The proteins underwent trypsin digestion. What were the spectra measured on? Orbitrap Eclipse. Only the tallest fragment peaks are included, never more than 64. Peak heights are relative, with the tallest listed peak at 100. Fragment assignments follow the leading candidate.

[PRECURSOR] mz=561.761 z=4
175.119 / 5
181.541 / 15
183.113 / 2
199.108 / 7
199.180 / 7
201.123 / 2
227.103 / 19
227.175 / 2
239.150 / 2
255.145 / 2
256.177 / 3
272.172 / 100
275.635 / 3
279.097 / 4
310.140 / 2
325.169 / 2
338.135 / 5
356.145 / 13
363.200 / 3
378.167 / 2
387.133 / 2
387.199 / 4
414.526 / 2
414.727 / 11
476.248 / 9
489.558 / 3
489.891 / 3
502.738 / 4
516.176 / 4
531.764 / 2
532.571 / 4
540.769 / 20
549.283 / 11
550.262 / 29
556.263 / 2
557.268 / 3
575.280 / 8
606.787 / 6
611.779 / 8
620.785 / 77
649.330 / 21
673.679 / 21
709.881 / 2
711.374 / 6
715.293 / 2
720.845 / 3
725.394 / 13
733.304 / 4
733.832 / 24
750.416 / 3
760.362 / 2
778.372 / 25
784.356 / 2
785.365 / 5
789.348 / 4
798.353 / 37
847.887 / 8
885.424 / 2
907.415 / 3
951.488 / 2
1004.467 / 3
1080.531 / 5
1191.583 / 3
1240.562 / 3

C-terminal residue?
The residue is arginine (R).

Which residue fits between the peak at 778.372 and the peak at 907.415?
Observed difference: 129.043. Matching residue: glutamate (E). Residue mass: 129.043.

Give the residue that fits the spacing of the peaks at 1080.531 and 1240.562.
The step is 160.031; cysteine (C) with carbamidomethylation has residue mass 160.031 and matches it.

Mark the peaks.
{"y1 +R": 175.119, "y2 +P": 272.172, "y3 +D": 387.199, "y4 +Y": 550.262, "y4^2": 275.635, "y5 +V": 649.330, "y5^2": 325.169, "y6 +E": 778.372, "y7 +E": 907.415, "y8 +P": 1004.467, "y8^2": 502.738, "b2 +VR": 256.177, "b6": 725.394, "b6^2": 363.200, "b8 +PE": 951.488, "b8^2": 476.248, "b9 +E": 1080.531, "b9^2": 540.769, "b10 +C[+57.0215]": 1240.562, "b10^2": 620.785, "b12^2 +PE": 733.832, "b12^3": 489.558, "b13^2 +E": 798.353, "b13^3": 532.571, "b14^2 +V": 847.887, "y2-17": 255.145, "y6-18": 760.362, "b2-17": 239.150, "b9-18^2": 531.764, "b10-18^2": 611.779, "b13-18^2": 789.348, "int PE-28": 199.108, "int PE": 227.103, "int YD": 279.097, "int PEE-18": 338.135, "int PEE": 356.145, "int VYD": 378.167, "int EC[+57.0215]P": 387.133, "int PEEC[+57.0215]": 516.176, "int PEEVYD": 733.304, "b12^3 iso1": 489.891}

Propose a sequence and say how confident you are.
1. VRKPEDPEEC[+57.0215]PEEVYDPR (0.99)

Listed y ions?
y1, y2, y3, y4, y5, y6, y7 and y8.

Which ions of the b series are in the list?
b2, b6, b8, b9, b10, b12, b13 and b14.